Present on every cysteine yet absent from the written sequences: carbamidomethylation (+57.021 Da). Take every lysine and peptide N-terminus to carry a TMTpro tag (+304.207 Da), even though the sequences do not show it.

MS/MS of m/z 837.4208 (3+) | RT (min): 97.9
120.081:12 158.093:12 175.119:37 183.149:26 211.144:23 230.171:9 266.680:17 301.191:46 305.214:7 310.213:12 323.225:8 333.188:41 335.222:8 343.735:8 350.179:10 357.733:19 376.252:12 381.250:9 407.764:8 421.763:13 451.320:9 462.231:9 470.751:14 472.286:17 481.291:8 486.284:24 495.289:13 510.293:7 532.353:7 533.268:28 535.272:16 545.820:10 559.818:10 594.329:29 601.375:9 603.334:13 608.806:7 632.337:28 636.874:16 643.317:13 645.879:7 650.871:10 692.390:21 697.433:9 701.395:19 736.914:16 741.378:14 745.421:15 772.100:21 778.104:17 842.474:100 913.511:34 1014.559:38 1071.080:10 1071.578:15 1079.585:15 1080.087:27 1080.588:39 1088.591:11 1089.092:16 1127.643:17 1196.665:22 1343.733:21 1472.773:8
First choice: ARS[+79.9663]IQEFS[+79.9663]LTAPLVAESAR
Confidence in the match: 0.99
Precursor mass error: +4.1 ppm
Bonds covered: 16 of 18
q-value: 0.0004
Taxon: Mus musculus
Order taken from the database: I4-Q5, S17-A18
Labelled peaks:
y8	842.474
b3-H3PO4 2+	301.191
y3	333.188
y10	1014.559
y1	175.119
y9	913.511
y6	632.337
y5	533.268
internal PL-CO	183.149
b6-H3PO4 2+	486.284
internal PL	211.144
y12-H3PO4	1196.665
y13-H3PO4	1343.733
b4-H3PO4 2+	357.733
y11	1127.643
b2 2+	266.680
b6 2+	535.272
y7	745.421
b5 2+	470.751
b8-H3PO4 2+	643.317
b5-H3PO4 2+	421.763
y1-NH3	158.093
Imm-F	120.081
b1	376.252
internal PLV	310.213
b3 2+	350.179
b7-H3PO4 2+	559.818
b3-H3PO4	601.375
y4	462.231
internal APLV	381.250
y14-H3PO4	1472.773
internal PLVAE	510.293
cleaved tag	305.214
b7 2+	608.806
b2	532.353

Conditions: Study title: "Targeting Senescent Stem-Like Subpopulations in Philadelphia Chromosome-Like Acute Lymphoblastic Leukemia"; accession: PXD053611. Organism(s): Mus musculus. The sample: run type: fraction series; material: leukemia cells from xenograft; health: CRLF2-rearranged Ph-like B-cell acute lymphoblastic leukemia; treatment: ruxolitinib in vivo; extract: TiO2 phosphopeptide enrichment; mixed channels: ruxolitinib 0, 3, 7, 28, 56 days in two xenograft models; fraction: 19. enzyme=trypsin. Which instrument and fragmentation? Q Exactive HF and HCD.